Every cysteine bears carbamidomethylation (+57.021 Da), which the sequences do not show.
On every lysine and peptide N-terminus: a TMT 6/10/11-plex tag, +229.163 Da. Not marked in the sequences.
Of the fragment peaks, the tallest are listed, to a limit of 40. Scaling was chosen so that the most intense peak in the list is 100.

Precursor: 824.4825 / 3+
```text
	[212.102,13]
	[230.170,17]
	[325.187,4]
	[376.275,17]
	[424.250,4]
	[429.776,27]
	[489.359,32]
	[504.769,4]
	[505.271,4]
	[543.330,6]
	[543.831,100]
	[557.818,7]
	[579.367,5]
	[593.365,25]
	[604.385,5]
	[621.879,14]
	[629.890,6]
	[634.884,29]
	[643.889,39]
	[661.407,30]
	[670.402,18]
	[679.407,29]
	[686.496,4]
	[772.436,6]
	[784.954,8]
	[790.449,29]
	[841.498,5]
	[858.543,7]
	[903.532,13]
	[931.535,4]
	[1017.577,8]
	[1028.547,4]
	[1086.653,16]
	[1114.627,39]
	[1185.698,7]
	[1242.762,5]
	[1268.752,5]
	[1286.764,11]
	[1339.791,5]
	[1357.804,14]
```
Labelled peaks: 543.831 b_6++; 643.889 b_8++; 1114.627 y_8+; 489.359 y_2+; 661.407 y_4+; 634.884 b_8-H2O++; 679.407 b_9++; 790.449 y_5+; 429.776 b_4++; 593.365 b_7++; 670.402 b_9-H2O++; 376.275 y_1+; 230.170 tag ion; 1086.653 b_6+; 1357.804 b_9+; 212.102 internal-PN; 903.532 y_6+; 1286.764 b_8+; 1017.577 y_7+; 784.954 b_11++; 858.543 b_4+; 557.818 y_8++; 772.436 y_5-H2O+; 604.385 y_3+; 1268.752 b_8-H2O+; 841.498 b_12++; 1339.791 b_9-H2O+; 686.496 b_2+; 325.187 internal-PNL
Proposed peptide: VKGDLDVTAPNLEGDLK
How sure: firm, 99%
Competing matches: none found
Mass error: +0.2 ppm
Cleavages seen: 13 of 16
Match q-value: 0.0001
Organism: Felis catus
Measured neutral mass: 2470.426 Da
Order not fixed by the main ion series: V1-K2, G3-D4, L5-D6

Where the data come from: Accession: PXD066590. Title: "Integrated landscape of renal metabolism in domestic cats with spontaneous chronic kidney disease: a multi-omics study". The material is from Felis catus. Conditions of this sample: material: kidney medulla. Enzyme used for proteolysis: trypsin. Source instrument: Orbitrap Fusion Lumos.